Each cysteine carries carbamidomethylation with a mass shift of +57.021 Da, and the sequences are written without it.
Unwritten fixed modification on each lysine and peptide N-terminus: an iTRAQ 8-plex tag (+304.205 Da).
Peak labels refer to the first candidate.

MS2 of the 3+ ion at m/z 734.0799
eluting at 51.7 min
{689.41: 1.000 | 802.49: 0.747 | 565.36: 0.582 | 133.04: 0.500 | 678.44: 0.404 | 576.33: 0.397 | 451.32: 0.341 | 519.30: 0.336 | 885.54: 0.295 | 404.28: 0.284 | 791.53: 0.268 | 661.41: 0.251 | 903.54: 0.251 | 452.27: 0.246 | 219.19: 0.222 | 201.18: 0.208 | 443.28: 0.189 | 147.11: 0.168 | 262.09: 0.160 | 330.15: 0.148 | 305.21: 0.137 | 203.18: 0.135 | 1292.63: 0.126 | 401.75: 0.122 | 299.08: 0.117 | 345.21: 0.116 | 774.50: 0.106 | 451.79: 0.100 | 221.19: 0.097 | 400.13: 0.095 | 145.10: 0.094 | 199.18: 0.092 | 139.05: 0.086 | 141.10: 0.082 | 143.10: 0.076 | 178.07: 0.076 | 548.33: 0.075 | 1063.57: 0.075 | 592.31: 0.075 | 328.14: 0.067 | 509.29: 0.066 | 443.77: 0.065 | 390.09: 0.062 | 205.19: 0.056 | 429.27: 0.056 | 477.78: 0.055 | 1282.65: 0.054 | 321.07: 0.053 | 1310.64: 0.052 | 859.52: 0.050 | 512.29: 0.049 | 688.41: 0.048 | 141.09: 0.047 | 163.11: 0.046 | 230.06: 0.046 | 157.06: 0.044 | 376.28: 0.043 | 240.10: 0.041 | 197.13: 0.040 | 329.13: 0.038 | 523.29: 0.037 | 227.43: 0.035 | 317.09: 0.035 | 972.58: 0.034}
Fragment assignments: 451.32 (y1), 565.36 (y2), 678.44 (y3), 791.53 (y4), 404.28 (b1), 519.30 (b2), 576.33 (b3), 689.41 (b4), 802.49 (b5), 903.54 (b6), 1063.57 (b7), 1310.64 (b9), 661.41 (y3-17), 774.50 (y4-17), 885.54 (b6-18), 1292.63 (b9-18), 376.28 (a1), 548.33 (a3), 1282.65 (a9), 133.04 (imm C(cam))
ID: VDGLLTCCSVLINK [99%]
Formula: C81[13C]14H166N24[15N]2O28S2; Calculated mass: 2199.2217 Da; Explained intensity: 61%; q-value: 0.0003; Organism: Capra hircus; Stretches of unproven order: C8-S9

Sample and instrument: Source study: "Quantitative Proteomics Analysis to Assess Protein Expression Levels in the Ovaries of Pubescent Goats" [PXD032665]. Organism: Capra hircus. Recorded for this sample: strain: Anhui white goat; material: ovary; itraq mix: prepubertal and pubertal ovaries. enzyme=trypsin. Spectra were acquired on Q Exactive HF.